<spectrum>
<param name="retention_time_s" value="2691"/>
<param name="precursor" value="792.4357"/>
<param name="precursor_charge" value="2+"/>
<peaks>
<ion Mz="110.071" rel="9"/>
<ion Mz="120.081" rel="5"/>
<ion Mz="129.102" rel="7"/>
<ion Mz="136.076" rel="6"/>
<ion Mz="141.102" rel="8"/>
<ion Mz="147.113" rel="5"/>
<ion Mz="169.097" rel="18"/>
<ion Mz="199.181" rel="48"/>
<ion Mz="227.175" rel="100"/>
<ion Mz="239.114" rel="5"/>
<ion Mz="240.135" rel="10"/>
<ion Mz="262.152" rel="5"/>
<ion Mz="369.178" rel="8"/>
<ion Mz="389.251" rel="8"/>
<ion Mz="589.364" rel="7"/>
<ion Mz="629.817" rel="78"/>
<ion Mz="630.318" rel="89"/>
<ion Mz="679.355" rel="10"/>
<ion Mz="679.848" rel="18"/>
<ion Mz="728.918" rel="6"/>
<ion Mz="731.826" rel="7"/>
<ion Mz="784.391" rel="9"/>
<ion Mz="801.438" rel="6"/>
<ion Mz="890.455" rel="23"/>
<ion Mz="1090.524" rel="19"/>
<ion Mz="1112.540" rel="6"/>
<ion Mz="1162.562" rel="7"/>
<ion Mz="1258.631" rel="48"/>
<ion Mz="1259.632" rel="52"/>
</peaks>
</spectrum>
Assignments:
y(1)-H2O	129.102
int. PA-CO	141.102
y(1)	147.113
int. PA	169.097
a(2)	199.181
b(2)	227.175
int. PAA	240.135
int. PAAE	369.178
y(2)	389.251
y(4)	589.364
y(11)^2	629.817
y(11)^2 isotope	630.318
y(12)^2	679.355
y(7)	890.455
y(9)	1090.524
y(11)	1258.631
y(11) isotope	1259.632
Top hit: LLVPAAEGEDSLK[GG]K 98%
Formula: C69H118N18O24
Error: +0.1 ppm
Share of listed intensity explained: 86%
Organism: Mus musculus
Observed mass: 1582.857 Da
Order taken from the database: P4-A5, A6-E7, G8-D10, S11-L12

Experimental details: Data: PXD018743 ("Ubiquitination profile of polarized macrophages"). Organism: Mus musculus. Recorded for this sample: material: macrophages; treatment: lipopolysaccharide; extract: K-ε-GG ubiquitin remnant peptide enrichment. Enzyme used for proteolysis: trypsin. Data were collected with HCD fragmentation on Q Exactive.